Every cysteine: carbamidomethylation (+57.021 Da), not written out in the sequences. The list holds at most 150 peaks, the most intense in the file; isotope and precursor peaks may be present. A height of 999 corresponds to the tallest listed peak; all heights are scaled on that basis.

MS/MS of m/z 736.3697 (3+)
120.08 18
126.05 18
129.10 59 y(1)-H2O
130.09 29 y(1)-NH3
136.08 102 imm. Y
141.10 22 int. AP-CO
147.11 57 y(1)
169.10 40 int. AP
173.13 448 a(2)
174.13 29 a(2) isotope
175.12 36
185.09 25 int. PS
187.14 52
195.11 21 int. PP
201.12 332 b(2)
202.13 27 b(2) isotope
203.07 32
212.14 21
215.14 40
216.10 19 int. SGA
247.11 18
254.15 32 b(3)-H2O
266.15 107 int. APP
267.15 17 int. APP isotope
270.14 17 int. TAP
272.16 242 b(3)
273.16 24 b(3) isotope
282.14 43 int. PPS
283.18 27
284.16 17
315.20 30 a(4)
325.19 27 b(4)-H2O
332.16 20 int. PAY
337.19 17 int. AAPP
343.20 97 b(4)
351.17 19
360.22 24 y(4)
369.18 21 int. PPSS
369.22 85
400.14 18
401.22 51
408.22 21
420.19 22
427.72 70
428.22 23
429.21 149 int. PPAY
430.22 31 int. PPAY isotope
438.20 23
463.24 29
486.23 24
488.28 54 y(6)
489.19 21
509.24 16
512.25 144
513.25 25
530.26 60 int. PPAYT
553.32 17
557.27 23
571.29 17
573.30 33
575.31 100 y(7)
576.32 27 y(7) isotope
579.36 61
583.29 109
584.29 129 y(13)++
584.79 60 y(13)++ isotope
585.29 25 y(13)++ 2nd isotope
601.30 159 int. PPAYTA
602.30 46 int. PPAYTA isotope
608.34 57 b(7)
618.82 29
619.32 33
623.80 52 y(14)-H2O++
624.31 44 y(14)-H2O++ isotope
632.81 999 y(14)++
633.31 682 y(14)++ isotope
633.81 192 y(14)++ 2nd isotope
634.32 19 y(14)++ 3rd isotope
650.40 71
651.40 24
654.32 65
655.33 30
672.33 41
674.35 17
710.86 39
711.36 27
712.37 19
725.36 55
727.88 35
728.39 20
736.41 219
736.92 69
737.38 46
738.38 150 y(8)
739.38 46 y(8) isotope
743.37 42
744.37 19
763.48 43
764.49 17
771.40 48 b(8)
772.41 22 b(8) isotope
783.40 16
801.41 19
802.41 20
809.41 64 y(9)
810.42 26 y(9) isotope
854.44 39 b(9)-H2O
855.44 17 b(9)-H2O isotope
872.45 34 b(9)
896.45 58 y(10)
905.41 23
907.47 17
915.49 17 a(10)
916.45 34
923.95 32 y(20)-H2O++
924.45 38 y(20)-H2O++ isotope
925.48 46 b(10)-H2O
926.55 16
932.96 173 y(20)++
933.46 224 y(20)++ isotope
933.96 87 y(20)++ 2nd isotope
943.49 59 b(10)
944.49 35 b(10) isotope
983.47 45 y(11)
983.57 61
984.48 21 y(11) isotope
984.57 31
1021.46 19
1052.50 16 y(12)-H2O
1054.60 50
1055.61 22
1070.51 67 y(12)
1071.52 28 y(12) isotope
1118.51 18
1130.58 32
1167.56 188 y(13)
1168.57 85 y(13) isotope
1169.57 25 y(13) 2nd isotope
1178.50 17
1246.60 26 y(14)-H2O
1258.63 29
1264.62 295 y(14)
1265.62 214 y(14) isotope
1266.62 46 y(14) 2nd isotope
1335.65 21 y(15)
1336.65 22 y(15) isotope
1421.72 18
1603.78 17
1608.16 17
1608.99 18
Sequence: TVAAPPAYTAPPSSSAYSGAGGVK
Match probability: 0.99
Monoisotopic mass: 2206.0906 Da | Precursor mass error: -1.5 ppm | Protein: Amphiphysin (A0A0F7SMS8) | Position in protein: 418-441 | Species: Phaffia rhodozyma
Probable co-eluting peptide: TLGATLNQDEAIAR [z=2] - y(1) 175.12, b(2) 215.14, y(6) 674.35, y(7) 802.41, y(8) 916.45, y(10) 1130.58, y(12) 1258.63

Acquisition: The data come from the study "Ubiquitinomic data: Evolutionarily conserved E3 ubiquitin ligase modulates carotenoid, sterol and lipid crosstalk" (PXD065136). The biological material was derived from Phaffia rhodozyma. Digestion of the proteins employed trypsin. Spectra from Q Exactive HF-X, fragmentation method HCD.